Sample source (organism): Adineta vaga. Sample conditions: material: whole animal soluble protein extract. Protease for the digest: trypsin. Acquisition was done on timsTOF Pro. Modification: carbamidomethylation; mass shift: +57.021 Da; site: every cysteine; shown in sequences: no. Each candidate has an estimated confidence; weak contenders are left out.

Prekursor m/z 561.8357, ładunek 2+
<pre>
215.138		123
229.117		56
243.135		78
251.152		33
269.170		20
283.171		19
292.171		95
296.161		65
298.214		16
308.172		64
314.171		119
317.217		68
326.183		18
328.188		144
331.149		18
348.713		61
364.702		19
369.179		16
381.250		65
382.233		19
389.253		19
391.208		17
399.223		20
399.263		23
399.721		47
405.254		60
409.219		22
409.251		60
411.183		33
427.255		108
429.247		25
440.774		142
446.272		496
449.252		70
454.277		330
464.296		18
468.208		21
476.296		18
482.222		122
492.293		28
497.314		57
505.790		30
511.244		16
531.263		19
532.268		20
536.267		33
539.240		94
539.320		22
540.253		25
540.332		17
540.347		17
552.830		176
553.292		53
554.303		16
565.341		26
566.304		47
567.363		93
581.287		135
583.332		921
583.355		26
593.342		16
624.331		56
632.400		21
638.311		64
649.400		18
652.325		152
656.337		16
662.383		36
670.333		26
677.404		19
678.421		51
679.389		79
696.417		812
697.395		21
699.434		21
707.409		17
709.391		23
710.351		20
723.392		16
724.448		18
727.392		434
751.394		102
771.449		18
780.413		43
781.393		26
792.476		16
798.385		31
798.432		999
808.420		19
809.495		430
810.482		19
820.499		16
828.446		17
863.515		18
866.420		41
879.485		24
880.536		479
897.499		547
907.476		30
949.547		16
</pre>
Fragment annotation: 389.25 y(3), 446.27 y(4), 583.33 y(5), 292.17 y(5)^2, 696.42 y(6), 348.71 y(6)^2, 809.50 y(7), 405.25 y(7)^2, 880.54 y(8), 440.77 y(8)^2, 497.31 y(9)^2, 243.14 b(2), 314.17 b(3), 427.26 b(4), 540.33 b(5), 677.40 b(6), 429.25 y(4)-NH3, 566.30 y(5)-NH3, 679.39 y(6)-NH3, 792.48 y(7)-NH3, 863.52 y(8)-NH3, 296.16 b(3)-H2O, 409.25 b(4)-H2O, 215.14 a(2), 399.26 a(4), 649.40 a(6), 552.83 parent-H2O^2, 251.15 LH internal, 298.21 LAL internal, 308.17 LHG internal, 409.22 LHGT internal
Top hit: ELALLHGTLR (confidence 99%)
Mods: none
Elemental formula: C50H87N15O14
Monoisotopic mass: 1121.6557 Da
Precursor error: +1.0 ppm
Cleavages seen: 7 of 9
Neutral mass: 1121.657 Da
Residues the ladder does not order: T8-R10